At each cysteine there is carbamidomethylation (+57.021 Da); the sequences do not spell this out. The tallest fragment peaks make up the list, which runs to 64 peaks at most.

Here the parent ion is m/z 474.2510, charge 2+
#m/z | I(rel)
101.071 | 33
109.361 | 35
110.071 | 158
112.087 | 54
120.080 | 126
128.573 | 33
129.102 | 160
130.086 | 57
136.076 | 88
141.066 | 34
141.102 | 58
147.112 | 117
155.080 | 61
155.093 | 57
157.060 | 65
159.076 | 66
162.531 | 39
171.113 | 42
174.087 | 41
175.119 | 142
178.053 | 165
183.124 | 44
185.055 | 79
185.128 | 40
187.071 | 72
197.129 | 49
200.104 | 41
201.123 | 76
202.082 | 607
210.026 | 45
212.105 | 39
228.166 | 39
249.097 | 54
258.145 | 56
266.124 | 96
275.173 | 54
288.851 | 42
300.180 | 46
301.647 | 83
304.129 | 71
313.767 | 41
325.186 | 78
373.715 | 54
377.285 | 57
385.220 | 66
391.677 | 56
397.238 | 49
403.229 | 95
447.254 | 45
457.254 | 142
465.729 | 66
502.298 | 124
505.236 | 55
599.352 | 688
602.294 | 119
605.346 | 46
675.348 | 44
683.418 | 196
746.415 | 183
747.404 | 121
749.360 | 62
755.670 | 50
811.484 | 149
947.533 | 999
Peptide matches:
#1 SNFPVQQK: 99%
PTMs: none
Share of listed intensity explained: 39%
Bond coverage: 6 of 7
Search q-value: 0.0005
Source protein: Trifunctional purine biosynthetic protein adenosine-3 (Gart, Q64737)
Measured neutral mass: 946.487 Da
Fragment matches: 599.352 y5; 202.082 b2; 746.415 y6; 129.102 y1-H2O; 120.080 immonium F; 502.298 y4; 147.112 y1; 403.229 y3; 185.055 b2-NH3; 325.186 PVQ internal; 385.220 y3-H2O; 130.086 y1-NH3; 258.145 y2-NH3; 275.173 y2; 373.715 y6^2+; 300.180 y5^2+; 174.087 a2; 101.071 immonium Q

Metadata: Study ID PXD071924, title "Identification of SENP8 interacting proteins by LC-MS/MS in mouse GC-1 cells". Sample origin: Mus musculus. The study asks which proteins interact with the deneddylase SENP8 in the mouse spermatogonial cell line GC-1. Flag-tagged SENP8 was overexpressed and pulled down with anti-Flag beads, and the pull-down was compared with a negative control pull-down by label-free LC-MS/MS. Conditions of this sample: strain: GC-1 spermatogonial cell line; material: cell lysate; extract: anti-Flag immunoprecipitation, in-gel digest. Proteolytic enzyme: trypsin. Acquisition instrument: Orbitrap Fusion Lumos. Where isotope peaks gave a fragment's charge, it was converted to its singly charged m/z.